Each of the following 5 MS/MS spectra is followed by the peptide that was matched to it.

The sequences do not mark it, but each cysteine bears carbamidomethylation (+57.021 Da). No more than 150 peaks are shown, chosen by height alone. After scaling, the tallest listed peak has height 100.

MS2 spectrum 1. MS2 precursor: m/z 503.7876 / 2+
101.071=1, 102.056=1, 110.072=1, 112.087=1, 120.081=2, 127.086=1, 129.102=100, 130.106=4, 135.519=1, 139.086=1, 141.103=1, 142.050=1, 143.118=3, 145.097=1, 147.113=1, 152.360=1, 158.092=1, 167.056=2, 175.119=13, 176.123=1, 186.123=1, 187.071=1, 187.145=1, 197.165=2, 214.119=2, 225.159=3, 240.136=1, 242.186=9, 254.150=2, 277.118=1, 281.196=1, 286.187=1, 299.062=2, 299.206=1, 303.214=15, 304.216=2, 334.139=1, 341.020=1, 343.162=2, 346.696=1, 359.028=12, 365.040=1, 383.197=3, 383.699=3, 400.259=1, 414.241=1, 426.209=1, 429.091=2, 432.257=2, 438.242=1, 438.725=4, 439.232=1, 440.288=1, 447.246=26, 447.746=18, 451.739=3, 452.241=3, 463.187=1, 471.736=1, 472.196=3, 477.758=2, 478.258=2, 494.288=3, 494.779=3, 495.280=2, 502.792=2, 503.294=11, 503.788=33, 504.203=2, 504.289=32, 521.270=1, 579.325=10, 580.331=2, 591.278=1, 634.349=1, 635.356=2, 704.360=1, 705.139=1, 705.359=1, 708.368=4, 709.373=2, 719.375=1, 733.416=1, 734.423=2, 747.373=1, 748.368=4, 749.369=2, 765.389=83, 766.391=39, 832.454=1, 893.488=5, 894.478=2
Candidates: {"LKGEFEKR": "very high, 99%"}
Peak assignments: 765.39: y6; 766.39: y6 iso1; 503.79: precursor++; 504.29: precursor++ iso1; 447.25: y7++; 447.75: y7++ iso1; 303.21: y2; 175.12: y1; 579.33: y4; 242.19: b2; 893.49: y7; 708.37: y5; 748.37: y6-NH3; 494.78: precursor-H2O++; 225.16: b2-NH3; 383.20: y6++; 580.33: y4 iso1; 495.28: precursor-H2O++ iso1; 709.37: y5 iso1; 432.26: y3; 304.22: y2 iso1; 120.08: immonium F; 749.37: y6-NH3 iso1; 334.14: internal GEF; 187.07: internal GE; 704.36: b6; 832.45: b7; 186.12: internal KG; 286.19: y2-NH3; 158.09: y1-NH3; 176.12: y1 iso1; 277.12: internal EF; 705.36: b6 iso1; 112.09: immonium R-NH3; 747.37: y6-H2O; 438.24: y7-H2O++; 299.21: b3; 281.20: b3-H2O; 102.06: immonium E

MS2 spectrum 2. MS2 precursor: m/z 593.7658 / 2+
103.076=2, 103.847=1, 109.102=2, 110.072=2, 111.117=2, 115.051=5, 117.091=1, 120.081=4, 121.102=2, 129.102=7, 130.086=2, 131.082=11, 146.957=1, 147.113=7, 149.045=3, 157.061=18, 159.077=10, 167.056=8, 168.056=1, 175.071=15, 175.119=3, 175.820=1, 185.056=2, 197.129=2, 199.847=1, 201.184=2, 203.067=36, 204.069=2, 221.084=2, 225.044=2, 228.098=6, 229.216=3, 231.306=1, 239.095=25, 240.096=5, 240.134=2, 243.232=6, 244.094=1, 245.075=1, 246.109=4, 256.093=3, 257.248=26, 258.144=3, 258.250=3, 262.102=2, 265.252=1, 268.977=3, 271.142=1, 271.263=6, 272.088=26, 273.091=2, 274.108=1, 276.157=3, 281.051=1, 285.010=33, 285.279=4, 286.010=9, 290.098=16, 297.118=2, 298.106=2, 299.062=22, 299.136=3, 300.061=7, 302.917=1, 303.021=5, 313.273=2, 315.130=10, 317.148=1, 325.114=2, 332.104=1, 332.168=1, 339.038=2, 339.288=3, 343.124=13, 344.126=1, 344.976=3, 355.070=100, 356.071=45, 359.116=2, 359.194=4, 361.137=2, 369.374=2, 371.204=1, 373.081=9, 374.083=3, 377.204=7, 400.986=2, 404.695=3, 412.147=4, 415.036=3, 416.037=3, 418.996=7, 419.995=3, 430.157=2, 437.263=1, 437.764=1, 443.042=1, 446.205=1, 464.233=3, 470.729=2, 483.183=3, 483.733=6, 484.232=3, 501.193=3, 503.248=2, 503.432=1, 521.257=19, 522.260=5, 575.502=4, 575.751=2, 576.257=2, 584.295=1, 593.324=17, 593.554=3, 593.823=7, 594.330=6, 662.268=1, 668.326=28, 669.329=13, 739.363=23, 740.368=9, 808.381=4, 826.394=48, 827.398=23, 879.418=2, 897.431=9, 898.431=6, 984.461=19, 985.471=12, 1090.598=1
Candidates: {"SDSASAFGSTEK": "very high, 99%"}
Peak assignments: 826.39: y8; 203.07: b2; 668.33: y6; 272.09: b3-H2O; 739.36: y7; 827.40: y8 iso1; 521.26: y5; 984.46: y10; 290.10: b3; 175.07: a2; 669.33: y6 iso1; 343.12: b4-H2O; 985.47: y10 iso1; 131.08: internal SA-CO; 159.08: internal SA; 897.43: y9; 740.37: y7 iso1; 147.11: y1; 129.10: y1-H2O; 377.20: y3; 898.43: y9 iso1; 483.73: y10-H2O++; 228.10: internal SAS-H2O; 522.26: y5 iso1; 120.08: immonium F; 246.11: internal SAS; 808.38: y8-H2O; 359.19: y3-H2O; 464.23: y4; 258.14: y2-H2O; 484.23: y10-H2O++ iso1; 276.16: y2; 501.19: b6-H2O; 404.70: y8-H2O++; 361.14: b4; 430.16: b5-H2O; 130.09: y1-NH3; 273.09: b3-H2O iso1; 204.07: b2 iso1; 185.06: b2-H2O; 503.25: y5-H2O; 262.10: a3; 879.42: y9-H2O; 317.15: internal SASA; 344.13: b4-H2O iso1

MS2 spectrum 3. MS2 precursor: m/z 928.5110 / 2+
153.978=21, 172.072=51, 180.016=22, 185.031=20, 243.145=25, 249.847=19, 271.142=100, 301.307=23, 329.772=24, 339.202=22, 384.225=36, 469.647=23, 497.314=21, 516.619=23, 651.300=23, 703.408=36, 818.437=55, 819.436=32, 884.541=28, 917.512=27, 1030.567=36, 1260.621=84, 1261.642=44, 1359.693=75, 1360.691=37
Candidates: {"GNVLLVDDLVDSGVTLAR": "high, 90%"}
Peak assignments: 271.14: b3; 1260.62: y12; 1359.69: y13; 818.44: y8; 172.07: b2; 1360.69: y13 iso1; 384.23: b4; 703.41: y7; 819.44: y8 iso1; 917.51: y9; 243.15: a3; 497.31: b5

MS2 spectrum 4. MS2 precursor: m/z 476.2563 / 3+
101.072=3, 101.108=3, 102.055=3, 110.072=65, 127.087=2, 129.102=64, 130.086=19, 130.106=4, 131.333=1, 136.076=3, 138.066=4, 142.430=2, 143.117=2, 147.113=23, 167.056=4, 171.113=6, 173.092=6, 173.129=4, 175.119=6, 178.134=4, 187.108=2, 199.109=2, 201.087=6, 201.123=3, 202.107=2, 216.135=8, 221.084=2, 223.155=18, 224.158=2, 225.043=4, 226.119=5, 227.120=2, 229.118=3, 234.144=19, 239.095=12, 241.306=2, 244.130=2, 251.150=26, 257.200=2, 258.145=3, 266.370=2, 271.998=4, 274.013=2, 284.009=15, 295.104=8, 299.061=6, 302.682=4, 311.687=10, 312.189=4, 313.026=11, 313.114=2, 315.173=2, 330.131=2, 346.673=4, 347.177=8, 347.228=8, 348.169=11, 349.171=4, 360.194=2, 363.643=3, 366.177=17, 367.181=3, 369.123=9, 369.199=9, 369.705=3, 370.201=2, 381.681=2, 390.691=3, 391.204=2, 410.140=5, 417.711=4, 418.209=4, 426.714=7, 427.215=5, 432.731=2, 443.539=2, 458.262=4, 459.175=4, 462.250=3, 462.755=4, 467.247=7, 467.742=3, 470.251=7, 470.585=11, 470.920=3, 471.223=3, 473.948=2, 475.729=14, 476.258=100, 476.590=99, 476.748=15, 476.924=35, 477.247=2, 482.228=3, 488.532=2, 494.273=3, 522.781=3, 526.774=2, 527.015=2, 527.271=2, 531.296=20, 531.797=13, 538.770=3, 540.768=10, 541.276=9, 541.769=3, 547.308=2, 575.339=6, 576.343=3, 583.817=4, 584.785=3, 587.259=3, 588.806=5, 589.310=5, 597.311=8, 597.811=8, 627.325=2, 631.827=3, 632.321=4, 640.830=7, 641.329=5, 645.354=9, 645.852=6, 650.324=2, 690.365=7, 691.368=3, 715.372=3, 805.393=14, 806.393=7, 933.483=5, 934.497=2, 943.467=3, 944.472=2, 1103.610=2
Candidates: {"HLDKKDDVELSK": "very high, 99%"}
Peak assignments: 476.26: precursor+++; 476.59: precursor+++ iso1; 110.07: immonium H; 129.10: y1-H2O; 476.92: precursor+++ iso2; 251.15: b2; 147.11: y1; 531.30: y9++; 234.14: y2; 130.09: y1-NH3; 223.16: a2; 366.18: b3; 805.39: y7; 531.80: y9++ iso1; 348.17: b3-H2O; 470.59: precursor-NH3+++; 311.69: b5++; 540.77: b9++; 645.35: y11++; 369.20: b6++; 597.31: b10++; 216.14: y2-H2O; 347.23: y3; 597.81: b10++ iso1; 426.71: b7++; 467.25: y8++; 640.83: b11++; 806.39: y7 iso1; 470.25: precursor-H2O+++; 690.37: y6; 575.34: y5; 645.85: y11++ iso1; 641.33: b11++ iso1; 589.31: y10++ iso1; 588.81: y10++; 427.22: b7++ iso1; 933.48: y8; 312.19: b5++ iso1; 632.32: b11-NH3++; 302.68: b5-H2O++; 417.71: b7-H2O++; 130.11: y1-H2O iso1; 173.13: internal LS-CO; 459.18: internal DDVE; 458.26: y4-H2O; 349.17: b3-H2O iso1; 367.18: b3 iso1; 201.12: internal LS; 631.83: b11-H2O++; 470.92: precursor-NH3+++ iso1; 691.37: y6 iso1; 229.12: internal LD; 522.78: y9-NH3++; 576.34: y5 iso1; 102.06: immonium E; 494.27: b4; 101.11: immonium K; 244.13: internal DK; 224.16: a2 iso1; 360.19: b6-H2O++; 330.13: internal DDV

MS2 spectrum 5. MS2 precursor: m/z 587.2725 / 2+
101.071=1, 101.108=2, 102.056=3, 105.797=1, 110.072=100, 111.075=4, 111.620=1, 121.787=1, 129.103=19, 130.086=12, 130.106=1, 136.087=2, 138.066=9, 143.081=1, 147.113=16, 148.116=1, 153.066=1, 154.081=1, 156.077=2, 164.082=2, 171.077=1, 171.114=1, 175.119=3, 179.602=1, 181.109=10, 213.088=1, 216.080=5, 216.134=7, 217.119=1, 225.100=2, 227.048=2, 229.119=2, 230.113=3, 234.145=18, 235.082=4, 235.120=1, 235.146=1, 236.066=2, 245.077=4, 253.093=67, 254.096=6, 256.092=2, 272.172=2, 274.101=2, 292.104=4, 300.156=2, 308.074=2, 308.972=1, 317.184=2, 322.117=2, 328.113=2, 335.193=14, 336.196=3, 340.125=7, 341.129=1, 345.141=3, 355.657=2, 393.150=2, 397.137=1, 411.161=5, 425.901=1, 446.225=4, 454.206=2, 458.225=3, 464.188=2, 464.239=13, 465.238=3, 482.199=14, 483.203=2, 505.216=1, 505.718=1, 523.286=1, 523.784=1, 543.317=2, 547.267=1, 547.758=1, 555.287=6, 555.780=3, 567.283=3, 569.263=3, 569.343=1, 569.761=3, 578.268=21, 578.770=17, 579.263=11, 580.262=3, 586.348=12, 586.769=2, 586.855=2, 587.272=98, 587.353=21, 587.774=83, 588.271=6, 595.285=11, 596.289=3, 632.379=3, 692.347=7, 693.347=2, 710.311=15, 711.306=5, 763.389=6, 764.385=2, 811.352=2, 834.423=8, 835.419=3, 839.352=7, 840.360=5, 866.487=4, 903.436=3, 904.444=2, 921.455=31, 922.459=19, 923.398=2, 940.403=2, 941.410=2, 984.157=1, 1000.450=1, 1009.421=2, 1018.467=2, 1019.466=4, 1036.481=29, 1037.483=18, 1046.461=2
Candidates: {"HDSAAIDETSK": "very high, 99%"}
Peak assignments: 110.07: immonium H; 587.27: precursor++; 587.77: precursor++ iso1; 253.09: b2; 921.46: y9; 1036.48: y10; 578.27: precursor-H2O++; 129.10: y1-H2O; 922.46: y9 iso1; 1037.48: y10 iso1; 234.15: y2; 578.77: precursor-H2O++ iso1; 147.11: y1; 710.31: b7; 482.20: b5; 335.19: y3; 464.24: y4; 130.09: y1-NH3; 579.26: y5; 595.29: b6; 834.42: y8; 692.35: y6; 340.13: b3; 839.35: b8; 216.13: y2-H2O; 254.10: b2 iso1; 763.39: y7; 588.27: precursor++ iso2; 411.16: b4; 840.36: b8 iso1; 235.08: b2-H2O; 245.08: internal DE; 111.08: immonium H iso1; 446.23: y4-H2O; 345.14: internal DSAA; 580.26: y5 iso1; 102.06: immonium E; 903.44: y9-H2O; 835.42: y8 iso1; 596.29: b6 iso1; 336.20: y3 iso1; 230.11: internal SAA; 465.24: y4 iso1; 322.12: b3-H2O; 393.15: b4-H2O; 483.20: b5 iso1; 300.16: internal AID; 693.35: y6 iso1; 904.44: y9-H2O iso1; 940.40: b9; 1009.42: b10-H2O; 941.41: b9 iso1; 225.10: a2; 1018.47: y10-H2O; 464.19: b5-H2O; 317.18: y3-H2O; 454.21: a5; 229.12: internal ID; 355.66: b7++; 101.11: immonium K; 505.22: b10-H2O++; 217.12: y2-NH3; 235.15: y2 iso1; 505.72: b10-H2O++ iso1; 341.13: b3 iso1; 130.11: y1-H2O iso1; 148.12: y1 iso1; 143.08: internal AA

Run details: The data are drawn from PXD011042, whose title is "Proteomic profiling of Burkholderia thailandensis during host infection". Organisms in this study: Homo sapiens and Burkholderia thailandensis. The study applies BONCAT labelling (azidonorleucine incorporated through an engineered methionyl-tRNA synthetase, then biotin click chemistry and streptavidin enrichment) to Burkholderia thailandensis. It profiles the bacterial proteome during infection of A549 human lung epithelial cells and compares it with bacterial monoculture in LB. Input lysates and enriched eluates were analysed, with three biological replicates per condition for the quantitative comparison. Conditions of this sample: extract: total lysate (input); fraction: gel band 9. Proteolysis was carried out with trypsin. Data acquired on Q Exactive.